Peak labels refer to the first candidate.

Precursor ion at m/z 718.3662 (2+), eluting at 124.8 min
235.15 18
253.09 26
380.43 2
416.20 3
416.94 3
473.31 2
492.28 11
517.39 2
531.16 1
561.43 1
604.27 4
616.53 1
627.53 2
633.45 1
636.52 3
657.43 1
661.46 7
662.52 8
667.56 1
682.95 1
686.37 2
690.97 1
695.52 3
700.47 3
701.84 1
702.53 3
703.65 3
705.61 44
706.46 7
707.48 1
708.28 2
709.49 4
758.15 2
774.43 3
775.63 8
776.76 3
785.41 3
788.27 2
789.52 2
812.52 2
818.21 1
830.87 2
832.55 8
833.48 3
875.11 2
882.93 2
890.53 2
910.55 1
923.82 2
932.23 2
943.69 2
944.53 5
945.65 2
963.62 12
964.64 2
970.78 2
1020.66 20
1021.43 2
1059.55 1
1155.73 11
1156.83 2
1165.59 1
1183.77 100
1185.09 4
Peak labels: 253.09 is y2; 416.20 is y3; 473.31 is y4; 604.27 is y5; 661.46 is y6; 774.43 is y7; 944.53 is y9; 492.28 is b2; 662.52 is b4; 775.63 is b5; 832.55 is b6; 963.62 is b7; 1020.66 is b8; 1183.77 is b9; 235.15 is y2-H2O; 1155.73 is a9; 709.49 is prec-H2O++; 776.76 is b5 13C; 833.48 is b6 13C; 964.64 is b7 13C
Plausible peptides: {"[TMT6plex]-FDGILGMGYPH": "high, 99%"}
Calculated mass: 1434.7169 Da; Precursor mass error: +0.7 ppm; Intensity explained: 66%; Cleavages seen: 7 of 10; Residues whose order the peaks leave open: F1-D2, G3-I4, P10-H11

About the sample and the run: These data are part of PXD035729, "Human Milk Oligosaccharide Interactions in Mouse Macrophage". Biological source: Mus musculus. Recorded for this sample: strain: RAW 264.7; material: macrophage cells; extract: streptavidin enrichment of probe-crosslinked proteins. The protease used was trypsin. Peptide fragmentation: CID. Fragments were measured at unit resolution, so match them within 0.5 m/z.